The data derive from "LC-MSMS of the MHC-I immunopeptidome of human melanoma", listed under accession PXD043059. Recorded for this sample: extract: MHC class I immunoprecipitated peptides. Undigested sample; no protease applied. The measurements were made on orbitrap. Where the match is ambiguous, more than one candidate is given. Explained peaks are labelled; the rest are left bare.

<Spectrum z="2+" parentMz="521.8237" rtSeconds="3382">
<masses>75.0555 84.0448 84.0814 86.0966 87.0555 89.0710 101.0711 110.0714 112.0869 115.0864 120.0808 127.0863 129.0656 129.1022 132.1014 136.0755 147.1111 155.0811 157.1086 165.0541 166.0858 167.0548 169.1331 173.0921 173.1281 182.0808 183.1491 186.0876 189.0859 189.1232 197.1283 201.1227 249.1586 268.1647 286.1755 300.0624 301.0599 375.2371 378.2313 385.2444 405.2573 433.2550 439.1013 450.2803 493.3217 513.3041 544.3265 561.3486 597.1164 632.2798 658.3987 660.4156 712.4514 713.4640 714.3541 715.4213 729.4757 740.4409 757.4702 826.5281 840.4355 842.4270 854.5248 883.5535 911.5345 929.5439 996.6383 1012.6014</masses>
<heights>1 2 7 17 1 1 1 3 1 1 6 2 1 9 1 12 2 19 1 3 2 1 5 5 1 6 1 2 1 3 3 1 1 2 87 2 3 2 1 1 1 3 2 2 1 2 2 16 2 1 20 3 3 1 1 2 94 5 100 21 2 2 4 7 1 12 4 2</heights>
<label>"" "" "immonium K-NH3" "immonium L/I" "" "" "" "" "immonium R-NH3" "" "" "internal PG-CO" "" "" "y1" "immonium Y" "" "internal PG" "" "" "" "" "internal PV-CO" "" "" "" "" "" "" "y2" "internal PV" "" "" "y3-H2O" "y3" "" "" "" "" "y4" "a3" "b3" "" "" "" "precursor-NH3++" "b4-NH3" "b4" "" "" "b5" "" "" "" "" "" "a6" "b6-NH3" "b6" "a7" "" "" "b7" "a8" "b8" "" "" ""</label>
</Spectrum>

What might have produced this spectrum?
RYIKPVPGL [99%]

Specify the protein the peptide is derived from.
PDZ domain-containing protein 8 (PDZD8, Q8NEN9), residues 46 to 54.

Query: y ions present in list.
y1, y2, y3 and y4.

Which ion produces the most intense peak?
The ion b6 gives the peak at m/z 757.4702; it corresponds to the first 6 residues (RYIKPV), charge 1+.

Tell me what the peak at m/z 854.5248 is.
m/z 854.5248 is assigned as b7, that is, the first 7 residues (RYIKPVP), charge 1+.